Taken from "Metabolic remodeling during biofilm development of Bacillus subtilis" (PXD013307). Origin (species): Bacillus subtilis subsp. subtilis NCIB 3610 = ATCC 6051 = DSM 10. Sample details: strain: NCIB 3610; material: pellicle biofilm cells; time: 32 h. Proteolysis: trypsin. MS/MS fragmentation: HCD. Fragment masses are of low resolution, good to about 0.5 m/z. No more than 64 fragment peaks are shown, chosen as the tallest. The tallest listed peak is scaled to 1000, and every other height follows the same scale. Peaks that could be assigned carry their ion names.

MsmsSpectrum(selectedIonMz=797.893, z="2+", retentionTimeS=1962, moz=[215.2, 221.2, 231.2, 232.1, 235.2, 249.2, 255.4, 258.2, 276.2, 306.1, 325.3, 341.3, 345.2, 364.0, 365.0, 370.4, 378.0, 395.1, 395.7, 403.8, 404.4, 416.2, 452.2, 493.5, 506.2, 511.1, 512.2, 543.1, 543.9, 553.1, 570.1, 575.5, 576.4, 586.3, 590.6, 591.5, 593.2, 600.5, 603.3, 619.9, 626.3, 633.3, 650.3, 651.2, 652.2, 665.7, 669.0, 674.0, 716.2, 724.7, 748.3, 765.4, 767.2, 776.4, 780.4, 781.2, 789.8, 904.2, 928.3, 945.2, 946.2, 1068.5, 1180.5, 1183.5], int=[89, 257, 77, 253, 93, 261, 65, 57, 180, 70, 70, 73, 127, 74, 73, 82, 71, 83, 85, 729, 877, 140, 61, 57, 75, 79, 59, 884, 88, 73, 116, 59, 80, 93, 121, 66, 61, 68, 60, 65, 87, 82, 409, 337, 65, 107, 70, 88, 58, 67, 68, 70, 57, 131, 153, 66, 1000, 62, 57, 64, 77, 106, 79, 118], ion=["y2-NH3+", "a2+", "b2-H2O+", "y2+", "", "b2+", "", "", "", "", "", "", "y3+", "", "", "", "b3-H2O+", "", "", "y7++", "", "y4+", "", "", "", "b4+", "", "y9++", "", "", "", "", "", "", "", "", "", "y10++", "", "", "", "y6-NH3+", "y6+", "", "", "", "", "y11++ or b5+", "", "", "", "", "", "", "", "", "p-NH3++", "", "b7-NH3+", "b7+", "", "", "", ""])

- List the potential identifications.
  {"FTFDYDRPHAIGR": 0.99}